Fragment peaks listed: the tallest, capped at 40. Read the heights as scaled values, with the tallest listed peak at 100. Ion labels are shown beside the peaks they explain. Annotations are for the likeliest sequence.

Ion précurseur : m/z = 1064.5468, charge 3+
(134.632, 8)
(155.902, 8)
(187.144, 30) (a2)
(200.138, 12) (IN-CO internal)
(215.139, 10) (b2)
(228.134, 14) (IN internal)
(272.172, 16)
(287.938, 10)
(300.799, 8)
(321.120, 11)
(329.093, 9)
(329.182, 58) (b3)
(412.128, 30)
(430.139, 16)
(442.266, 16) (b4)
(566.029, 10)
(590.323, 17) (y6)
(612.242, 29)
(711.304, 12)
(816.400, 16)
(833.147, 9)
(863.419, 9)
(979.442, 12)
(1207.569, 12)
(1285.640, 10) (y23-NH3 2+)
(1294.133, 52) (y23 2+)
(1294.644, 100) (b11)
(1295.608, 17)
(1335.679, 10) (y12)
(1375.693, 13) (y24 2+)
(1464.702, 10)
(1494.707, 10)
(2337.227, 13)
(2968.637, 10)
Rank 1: TINLYPLTNYTFGTKEPLYEKDSSVAAR (prob. 90%)
Mods: none; Chemical formula: C145H223N35O46; Calculated monoisotopic mass: 3190.6186 Da; Mass error: -0.0 ppm; Protein's organism: Homo sapiens; Measured neutral mass: 3190.619 Da

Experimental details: Sample organism: Homo sapiens. Sample details: run type: fraction series; material: kidney cortex biopsy, pooled; fraction: gel slice 19. Digestion of the proteins employed trypsin. Instrument used: Q Exactive HF.